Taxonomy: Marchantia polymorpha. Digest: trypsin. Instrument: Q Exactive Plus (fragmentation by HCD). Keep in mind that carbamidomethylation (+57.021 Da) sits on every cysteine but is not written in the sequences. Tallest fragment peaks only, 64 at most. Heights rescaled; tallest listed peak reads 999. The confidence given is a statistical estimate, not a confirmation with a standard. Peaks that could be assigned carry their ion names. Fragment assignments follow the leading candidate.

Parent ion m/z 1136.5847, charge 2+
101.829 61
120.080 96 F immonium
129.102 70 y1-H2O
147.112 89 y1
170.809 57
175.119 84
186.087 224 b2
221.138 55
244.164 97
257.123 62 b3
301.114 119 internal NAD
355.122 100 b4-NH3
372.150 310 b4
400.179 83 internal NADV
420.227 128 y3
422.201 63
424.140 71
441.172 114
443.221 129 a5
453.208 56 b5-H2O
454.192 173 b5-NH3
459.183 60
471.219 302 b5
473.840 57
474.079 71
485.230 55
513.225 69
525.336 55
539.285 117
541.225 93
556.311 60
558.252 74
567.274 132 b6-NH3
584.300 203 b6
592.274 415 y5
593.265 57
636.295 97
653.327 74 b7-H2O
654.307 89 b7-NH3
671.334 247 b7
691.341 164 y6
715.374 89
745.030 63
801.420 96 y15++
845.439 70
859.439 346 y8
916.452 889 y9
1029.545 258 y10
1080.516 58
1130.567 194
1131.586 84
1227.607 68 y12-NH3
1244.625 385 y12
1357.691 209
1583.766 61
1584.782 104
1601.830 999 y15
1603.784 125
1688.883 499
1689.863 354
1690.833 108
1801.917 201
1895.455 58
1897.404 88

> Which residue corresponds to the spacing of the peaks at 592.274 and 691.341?
gap=99.067; residue=valine (V); residue mass=99.068

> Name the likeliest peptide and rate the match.
ANADVLSPFLNTLGPAVGDCLK
Match confidence: 98%

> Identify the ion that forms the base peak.
m/z 1601.830: y15, the last 15 residues (PFLNTLGPAVGDCLK), charge 1+.